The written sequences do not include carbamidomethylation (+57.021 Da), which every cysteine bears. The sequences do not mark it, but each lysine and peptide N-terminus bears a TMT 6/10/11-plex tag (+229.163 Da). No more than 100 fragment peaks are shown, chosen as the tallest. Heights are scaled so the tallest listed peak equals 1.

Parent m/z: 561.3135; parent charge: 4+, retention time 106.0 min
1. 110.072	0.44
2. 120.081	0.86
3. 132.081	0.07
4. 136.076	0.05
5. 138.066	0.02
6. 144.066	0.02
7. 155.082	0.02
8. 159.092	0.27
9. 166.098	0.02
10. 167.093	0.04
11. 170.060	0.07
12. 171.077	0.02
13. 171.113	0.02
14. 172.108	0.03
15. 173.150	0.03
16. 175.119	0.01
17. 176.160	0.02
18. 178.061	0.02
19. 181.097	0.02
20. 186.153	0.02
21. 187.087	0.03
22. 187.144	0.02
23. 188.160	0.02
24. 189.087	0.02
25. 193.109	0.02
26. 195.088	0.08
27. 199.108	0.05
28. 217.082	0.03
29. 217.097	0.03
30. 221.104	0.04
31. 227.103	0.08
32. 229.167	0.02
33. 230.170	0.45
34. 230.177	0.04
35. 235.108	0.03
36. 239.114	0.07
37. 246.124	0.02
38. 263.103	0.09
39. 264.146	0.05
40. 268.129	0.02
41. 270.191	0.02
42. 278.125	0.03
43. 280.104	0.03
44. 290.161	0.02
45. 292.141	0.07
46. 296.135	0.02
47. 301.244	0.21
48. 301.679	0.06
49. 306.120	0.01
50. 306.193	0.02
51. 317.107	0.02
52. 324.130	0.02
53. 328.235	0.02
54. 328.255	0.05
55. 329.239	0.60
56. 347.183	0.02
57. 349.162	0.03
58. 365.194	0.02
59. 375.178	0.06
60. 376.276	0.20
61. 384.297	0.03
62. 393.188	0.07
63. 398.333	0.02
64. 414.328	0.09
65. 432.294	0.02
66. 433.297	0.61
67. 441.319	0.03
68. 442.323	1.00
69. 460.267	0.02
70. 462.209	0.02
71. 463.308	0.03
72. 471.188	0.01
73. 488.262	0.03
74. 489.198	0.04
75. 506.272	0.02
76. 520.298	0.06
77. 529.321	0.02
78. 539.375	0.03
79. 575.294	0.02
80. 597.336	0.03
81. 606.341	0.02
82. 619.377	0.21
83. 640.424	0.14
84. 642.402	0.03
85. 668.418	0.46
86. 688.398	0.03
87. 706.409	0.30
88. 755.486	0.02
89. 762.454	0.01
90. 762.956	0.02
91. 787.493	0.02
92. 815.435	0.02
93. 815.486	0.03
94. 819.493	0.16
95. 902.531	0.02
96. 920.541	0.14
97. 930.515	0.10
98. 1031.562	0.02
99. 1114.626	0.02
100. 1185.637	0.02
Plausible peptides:
  VLPEFDTPGHTLSWGK (prob. 99%)
Elemental formula: C99[13C]8H162N22[15N]2O28
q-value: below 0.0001
Source protein: Beta-hexosaminidase subunit beta (HEXB, P07686)
Location: 285-300
Order taken from the database: none
Peak annotations:
110.072: imm. H
120.081: imm. F
155.082: int. PG
159.092: imm. W
167.093: int. GH-28
171.113: int. TP-28
181.097: int. TP-18
189.087: int. DT-28
195.088: int. GH
199.108: int. TP
217.082: int. DT
221.104: int. HT-18
227.103: int. PE
230.170: intact tag
235.108: int. FD-28
239.114: int. HT
263.103: int. FD
278.125: int. GHT-18
292.141: int. PGH
296.135: int. GHT
301.244: a(1)
301.679: y(3)-17^2
329.239: b(1)
376.276: y(1)
393.188: int. TPGH
414.328: a(2)
433.297: y(2)
442.323: b(2)
489.198: int. PEFD
506.272: int. PGHTL
520.298: y(7)-18^2
539.375: b(3)
597.336: y(9)-18^2
606.341: y(9)^2
619.377: y(3)
640.424: a(4)
668.418: b(4)
688.398: y(4)-18
706.409: y(4)
787.493: a(5)
815.486: b(5)
819.493: y(5)
902.531: y(6)-18
920.541: y(6)
930.515: b(6)
1031.562: b(7)
1114.626: y(8)
1185.637: b(9)

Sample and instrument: This sample is of Homo sapiens origin. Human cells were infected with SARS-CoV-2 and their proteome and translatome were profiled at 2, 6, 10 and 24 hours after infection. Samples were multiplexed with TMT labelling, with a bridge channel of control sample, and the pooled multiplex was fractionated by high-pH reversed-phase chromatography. Conditions of this sample: run type: fraction series; material: cells; fraction: 7. Proteolysis was carried out with trypsin. Measured on Q Exactive HF (HCD).